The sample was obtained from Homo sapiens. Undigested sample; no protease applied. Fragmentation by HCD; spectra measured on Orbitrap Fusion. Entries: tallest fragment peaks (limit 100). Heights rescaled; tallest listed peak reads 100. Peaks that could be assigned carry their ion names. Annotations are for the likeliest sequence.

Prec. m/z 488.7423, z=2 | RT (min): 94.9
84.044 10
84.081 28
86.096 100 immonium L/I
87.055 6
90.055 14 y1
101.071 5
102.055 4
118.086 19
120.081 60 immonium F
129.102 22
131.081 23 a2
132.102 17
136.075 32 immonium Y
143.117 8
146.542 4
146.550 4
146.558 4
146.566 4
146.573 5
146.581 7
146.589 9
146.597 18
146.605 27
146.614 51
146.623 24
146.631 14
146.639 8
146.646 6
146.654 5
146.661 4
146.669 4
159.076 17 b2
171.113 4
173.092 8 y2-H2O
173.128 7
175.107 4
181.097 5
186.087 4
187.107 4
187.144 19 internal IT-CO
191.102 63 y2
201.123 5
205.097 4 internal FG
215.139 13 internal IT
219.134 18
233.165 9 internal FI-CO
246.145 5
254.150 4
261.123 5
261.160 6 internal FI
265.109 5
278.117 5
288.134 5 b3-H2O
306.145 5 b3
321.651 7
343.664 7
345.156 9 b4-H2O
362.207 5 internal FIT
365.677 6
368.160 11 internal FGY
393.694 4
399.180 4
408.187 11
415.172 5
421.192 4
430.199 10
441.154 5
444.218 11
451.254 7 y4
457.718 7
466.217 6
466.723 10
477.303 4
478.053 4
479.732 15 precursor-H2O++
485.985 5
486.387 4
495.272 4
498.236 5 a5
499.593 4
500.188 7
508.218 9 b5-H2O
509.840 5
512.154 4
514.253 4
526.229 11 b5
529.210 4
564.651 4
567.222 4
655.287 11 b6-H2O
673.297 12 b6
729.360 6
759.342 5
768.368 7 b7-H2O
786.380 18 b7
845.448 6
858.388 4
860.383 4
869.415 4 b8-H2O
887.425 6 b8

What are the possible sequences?
SAFGYFITA [0.99]

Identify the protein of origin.
Equilibrative nucleoside transporter 1 (SLC29A1, Q99808), residues 204 to 212.

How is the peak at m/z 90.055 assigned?
The annotation at m/z 90.055 is y1, which stands for the last residue (A), charge 1+.